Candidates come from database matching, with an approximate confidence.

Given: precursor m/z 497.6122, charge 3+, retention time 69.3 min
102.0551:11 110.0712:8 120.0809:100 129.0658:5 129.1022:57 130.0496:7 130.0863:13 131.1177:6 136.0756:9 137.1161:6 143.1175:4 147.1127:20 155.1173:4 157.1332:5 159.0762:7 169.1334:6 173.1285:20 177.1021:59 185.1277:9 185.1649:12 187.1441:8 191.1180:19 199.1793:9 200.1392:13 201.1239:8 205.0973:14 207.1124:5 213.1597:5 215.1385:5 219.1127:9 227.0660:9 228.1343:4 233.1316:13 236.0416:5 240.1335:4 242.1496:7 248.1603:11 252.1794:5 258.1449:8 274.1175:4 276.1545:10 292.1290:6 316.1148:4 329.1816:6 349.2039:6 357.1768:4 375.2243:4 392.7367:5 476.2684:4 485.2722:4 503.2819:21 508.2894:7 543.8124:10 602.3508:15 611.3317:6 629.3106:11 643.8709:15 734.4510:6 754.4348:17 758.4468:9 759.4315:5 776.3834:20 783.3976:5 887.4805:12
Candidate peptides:
- GFSIAKEGVVGAVEK, 0.99
Modifications: none; Formula: C67H111N17O21; Precursor error: +0.5 ppm; Protein match: Gamma-synuclein (SNCG, O76070); Protein's organism: Homo sapiens; Observed mass: 1489.815 Da; Stretches of unproven order: G1-F2, G8-V9, G11-A12
Peak assignments: 102.0551 Imm-E, 120.0809 Imm-F, 129.0658 int. GA, 129.1022 y1-18, 130.0863 y1-17, 147.1127 y1, 157.1332 int. IA-28, 173.1285 int. SI-28, 177.1021 a2, 185.1277 int. IA, 200.1392 int. AK, 201.1239 int. SI, 205.0973 b2, 228.1343 int. VGA, 258.1449 y2-18, 274.1175 b3-18, 276.1545 y2, 292.1290 b3, 329.1816 int. AKE, 357.1768 int. GAVE, 375.2243 y3, 485.2722 y5-18, 503.2819 y5, 508.2894 y10^2+, 543.8124 y11^2+, 602.3508 y6, 643.8709 y13^2+, 758.4468 y8, 887.4805 y9

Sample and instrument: Sample source (organism): Homo sapiens. Experimental condition: material: UPS1 protein standard spike-in; dose: 300 fmol UPS1; method: Q Exactive shotgun LC-MS/MS. The proteins were cleaved with trypsin. Fragmentation used: HCD.